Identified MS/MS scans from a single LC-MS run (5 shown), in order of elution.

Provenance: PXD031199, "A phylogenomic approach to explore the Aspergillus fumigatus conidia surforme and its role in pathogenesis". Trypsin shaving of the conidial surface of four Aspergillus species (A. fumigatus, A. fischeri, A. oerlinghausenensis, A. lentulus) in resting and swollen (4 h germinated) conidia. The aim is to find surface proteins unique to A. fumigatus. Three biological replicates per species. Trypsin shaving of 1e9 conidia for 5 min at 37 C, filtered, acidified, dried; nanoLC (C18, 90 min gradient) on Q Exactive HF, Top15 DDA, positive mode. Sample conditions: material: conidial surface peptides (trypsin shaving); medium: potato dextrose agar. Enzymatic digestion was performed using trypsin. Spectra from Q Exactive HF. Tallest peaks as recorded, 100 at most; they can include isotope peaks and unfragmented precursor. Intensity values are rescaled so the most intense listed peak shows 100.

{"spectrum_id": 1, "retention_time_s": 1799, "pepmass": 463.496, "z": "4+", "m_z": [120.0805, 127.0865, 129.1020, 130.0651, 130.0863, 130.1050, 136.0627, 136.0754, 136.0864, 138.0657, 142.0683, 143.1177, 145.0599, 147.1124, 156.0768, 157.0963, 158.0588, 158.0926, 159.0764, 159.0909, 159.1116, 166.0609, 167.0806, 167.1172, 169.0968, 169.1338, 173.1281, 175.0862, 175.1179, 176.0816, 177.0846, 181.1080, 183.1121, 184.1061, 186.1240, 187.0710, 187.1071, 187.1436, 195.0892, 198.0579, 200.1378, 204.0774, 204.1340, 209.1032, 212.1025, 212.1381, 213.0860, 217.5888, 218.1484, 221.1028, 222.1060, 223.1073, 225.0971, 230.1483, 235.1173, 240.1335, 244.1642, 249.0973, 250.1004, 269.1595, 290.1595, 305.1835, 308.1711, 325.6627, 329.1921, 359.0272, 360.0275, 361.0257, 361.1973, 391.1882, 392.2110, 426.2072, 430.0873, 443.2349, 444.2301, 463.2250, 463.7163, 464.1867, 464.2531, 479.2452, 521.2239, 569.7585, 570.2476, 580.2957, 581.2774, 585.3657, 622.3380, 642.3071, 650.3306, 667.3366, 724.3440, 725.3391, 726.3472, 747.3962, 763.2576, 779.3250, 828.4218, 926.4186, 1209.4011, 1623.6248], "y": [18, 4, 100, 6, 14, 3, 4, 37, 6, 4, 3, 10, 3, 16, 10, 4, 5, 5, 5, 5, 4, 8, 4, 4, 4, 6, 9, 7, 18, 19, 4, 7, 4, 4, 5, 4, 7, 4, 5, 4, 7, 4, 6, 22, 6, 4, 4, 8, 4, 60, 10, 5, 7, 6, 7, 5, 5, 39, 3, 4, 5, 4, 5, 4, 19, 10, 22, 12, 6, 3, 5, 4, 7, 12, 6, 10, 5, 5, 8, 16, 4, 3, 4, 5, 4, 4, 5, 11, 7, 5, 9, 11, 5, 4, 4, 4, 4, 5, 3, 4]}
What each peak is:
y1 +K 147.1124
y2 +A 218.1484
y3 +S 305.1835
y4 +S 392.2110
y5 +S 479.2452
y6 +Y 642.3071
b2 +HA 209.1032
b3 +V 308.1711
b6 +SEG 581.2774
b11+++ 361.1973
y1-H2O 129.1020
y1-NH3 130.0863
y2-H2O 200.1378
b3-H2O 290.1595
a2 181.1080
imm. Y 136.0754
y1-H2O iso1 130.1050
Best candidate: HAVSEGTKAVTKYSSSAK (near certain)
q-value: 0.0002

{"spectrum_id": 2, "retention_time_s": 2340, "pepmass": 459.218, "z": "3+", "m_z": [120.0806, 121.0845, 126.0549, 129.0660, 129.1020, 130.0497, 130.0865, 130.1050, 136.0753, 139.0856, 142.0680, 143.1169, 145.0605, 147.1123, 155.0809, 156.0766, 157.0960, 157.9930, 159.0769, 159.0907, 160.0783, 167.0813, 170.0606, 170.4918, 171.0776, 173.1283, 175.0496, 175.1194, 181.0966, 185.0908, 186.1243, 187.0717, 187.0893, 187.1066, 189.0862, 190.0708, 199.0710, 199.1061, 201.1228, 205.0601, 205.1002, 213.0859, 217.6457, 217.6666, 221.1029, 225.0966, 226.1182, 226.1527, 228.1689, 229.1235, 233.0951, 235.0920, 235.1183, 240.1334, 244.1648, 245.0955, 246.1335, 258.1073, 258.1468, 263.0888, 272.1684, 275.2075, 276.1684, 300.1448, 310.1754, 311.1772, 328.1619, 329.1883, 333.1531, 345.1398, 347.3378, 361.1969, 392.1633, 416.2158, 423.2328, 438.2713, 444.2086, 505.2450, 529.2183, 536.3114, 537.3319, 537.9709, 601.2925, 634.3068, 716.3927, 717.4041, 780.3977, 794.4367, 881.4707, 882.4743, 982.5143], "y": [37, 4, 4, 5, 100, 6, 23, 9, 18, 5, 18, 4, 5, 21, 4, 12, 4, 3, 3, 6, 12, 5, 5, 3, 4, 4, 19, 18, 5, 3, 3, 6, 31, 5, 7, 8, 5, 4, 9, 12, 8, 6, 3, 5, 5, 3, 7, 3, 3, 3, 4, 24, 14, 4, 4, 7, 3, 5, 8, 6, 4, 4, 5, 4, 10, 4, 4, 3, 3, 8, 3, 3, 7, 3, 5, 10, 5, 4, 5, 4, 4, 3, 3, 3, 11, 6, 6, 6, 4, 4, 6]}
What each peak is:
y1 +K 147.1123
y2 +Y 310.1754
y3 +K 438.2713
y4 +V 537.3319
y7 +GEA 794.4367
y8 +S 881.4707
y9 +T 982.5143
b2 +MM 263.0888
y1-H2O 129.1020
y1-NH3 130.0865
a2 235.0920
imm. Y 136.0753
y1-H2O iso1 130.1050
y2 iso1 311.1772
y8 iso1 882.4743
Best candidate: MMMTSGEAVKYK (near certain)
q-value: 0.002

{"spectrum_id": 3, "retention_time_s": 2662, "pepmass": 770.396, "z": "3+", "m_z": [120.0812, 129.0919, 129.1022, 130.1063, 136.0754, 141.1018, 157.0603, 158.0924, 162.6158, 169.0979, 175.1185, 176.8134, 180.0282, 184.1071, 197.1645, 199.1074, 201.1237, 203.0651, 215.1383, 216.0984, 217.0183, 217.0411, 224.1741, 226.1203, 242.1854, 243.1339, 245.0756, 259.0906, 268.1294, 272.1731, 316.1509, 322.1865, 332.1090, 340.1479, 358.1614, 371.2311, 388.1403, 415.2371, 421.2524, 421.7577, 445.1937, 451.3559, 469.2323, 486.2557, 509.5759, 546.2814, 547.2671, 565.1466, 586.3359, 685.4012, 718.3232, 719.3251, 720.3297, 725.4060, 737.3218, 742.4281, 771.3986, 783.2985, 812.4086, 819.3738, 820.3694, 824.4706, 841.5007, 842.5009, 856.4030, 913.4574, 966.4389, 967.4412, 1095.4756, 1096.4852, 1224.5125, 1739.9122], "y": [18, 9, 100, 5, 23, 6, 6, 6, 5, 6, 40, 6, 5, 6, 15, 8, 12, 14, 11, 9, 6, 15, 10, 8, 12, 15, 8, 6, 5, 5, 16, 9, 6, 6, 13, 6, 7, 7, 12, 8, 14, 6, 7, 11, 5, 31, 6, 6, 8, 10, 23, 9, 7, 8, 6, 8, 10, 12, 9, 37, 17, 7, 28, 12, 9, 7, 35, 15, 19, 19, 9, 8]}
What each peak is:
y1 +R 175.1185
y6 742.4281
y7 +V 841.5007
y7++ 421.2524
y14++ 812.4086
b2 +KL 242.1854
b3 +E 371.2311
b4 +D 486.2557
y1-NH3 158.0924
y3-NH3 415.2371
y6-NH3 725.4060
y7-NH3 824.4706
b2-H2O 224.1741
b4-NH3 469.2323
int DLS 316.1509
int LED-H2O 340.1479
int LED 358.1614
int EDLS 445.1937
y7++ iso1 421.7577
y7 iso1 842.5009
Best candidate: KLEDLSPSTHNMDVPNVTRR (very likely)
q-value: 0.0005

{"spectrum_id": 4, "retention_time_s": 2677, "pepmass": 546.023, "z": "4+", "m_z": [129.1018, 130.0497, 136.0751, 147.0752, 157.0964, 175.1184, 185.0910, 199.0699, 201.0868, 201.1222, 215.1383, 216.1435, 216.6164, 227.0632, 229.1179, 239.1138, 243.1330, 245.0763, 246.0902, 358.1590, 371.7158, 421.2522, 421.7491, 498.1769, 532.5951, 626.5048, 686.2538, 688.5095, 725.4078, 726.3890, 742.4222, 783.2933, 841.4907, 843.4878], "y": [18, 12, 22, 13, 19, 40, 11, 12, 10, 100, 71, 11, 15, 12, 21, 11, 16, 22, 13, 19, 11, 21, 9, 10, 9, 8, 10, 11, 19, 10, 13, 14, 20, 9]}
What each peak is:
y1 +R 175.1184
y6 742.4222
y6++ 371.7158
y7 +V 841.4907
y7++ 421.2522
b2 +LE 243.1330
b3 +D 358.1590
y6-NH3 725.4078
a2 215.1383
int HNMD 498.1769
a2 iso1 216.1435
Best candidate: LEDLSPSTHNMDVPNVTRR (very likely)
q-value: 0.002

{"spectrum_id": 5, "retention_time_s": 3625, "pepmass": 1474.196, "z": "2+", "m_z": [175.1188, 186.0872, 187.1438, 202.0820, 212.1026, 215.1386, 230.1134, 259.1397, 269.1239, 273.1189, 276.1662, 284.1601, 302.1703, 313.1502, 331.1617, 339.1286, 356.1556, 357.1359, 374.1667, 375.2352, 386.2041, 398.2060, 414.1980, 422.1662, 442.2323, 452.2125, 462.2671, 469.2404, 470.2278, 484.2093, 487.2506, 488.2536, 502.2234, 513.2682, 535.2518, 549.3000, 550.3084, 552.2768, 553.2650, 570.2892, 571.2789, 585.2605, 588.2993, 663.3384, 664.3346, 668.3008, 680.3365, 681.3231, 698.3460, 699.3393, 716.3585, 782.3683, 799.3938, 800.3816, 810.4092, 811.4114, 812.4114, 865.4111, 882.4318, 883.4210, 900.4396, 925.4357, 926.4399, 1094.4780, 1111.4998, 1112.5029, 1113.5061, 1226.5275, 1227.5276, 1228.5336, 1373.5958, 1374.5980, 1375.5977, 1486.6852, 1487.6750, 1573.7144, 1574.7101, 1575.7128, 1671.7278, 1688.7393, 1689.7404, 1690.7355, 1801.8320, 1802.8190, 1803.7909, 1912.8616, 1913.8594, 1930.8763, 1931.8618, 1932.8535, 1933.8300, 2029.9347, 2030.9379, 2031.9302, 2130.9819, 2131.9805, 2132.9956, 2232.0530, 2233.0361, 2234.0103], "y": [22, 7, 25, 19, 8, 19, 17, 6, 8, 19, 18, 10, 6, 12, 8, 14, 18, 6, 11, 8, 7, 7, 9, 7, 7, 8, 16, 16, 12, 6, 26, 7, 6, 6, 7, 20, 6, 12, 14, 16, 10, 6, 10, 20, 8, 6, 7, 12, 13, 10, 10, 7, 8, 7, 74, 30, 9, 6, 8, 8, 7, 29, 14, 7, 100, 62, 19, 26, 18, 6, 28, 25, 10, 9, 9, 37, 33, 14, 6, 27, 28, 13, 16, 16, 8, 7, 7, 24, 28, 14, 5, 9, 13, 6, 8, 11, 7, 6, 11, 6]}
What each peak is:
y1 +R 175.1188
y2 +T 276.1662
y3 +V 375.2352
y4 +S 462.2671
y5 +S 549.3000
y6 +N 663.3384
y7 +F 810.4092
y8 +D 925.4357
y10 +GE 1111.4998
y11 +D 1226.5275
y12 +F 1373.5958
y13 +L 1486.6852
y14 +S 1573.7144
y15 +D 1688.7393
y16 +I 1801.8320
y17 +E 1930.8763
y18 +V 2029.9347
y19 +T 2130.9819
b2 +TL 215.1386
b3 +S 302.1703
b5 +NA 487.2506
b6 +T 588.2993
b7 +Q 716.3585
y2-NH3 259.1397
y10-NH3 1094.4780
y17-H2O 1912.8616
b3-H2O 284.1601
b4-H2O 398.2060
b5-H2O 469.2404
b5-NH3 470.2278
b6-H2O 570.2892
b7-H2O 698.3460
b8-H2O 799.3938
b8-NH3 800.3816
b9-H2O 900.4396
a2 187.1438
int NA 186.0872
int SN 202.0820
int TQ-H2O 212.1026
int TQ 230.1134
int SNA 273.1189
int TQT-H2O 313.1502
int TQT 331.1617
int SNAT 374.1667
int LSNA 386.2041
b5 iso1 488.2536
y5 iso1 550.3084
y7 iso1 811.4114
y7 iso2 812.4114
y8 iso1 926.4399
y10 iso1 1112.5029
y10 iso2 1113.5061
y11 iso1 1227.5276
y11 iso2 1228.5336
y12 iso1 1374.5980
y12 iso2 1375.5977
y14 iso1 1574.7101
y14 iso2 1575.7128
y15 iso1 1689.7404
y15 iso2 1690.7355
y17-H2O iso1 1913.8594
y18 iso1 2030.9379
y18 iso2 2031.9302
y19 iso1 2131.9805
y19 iso2 2132.9956
Best candidate: TLSNATQTTVEIDSLFDGEDFNSSVTR (near certain)
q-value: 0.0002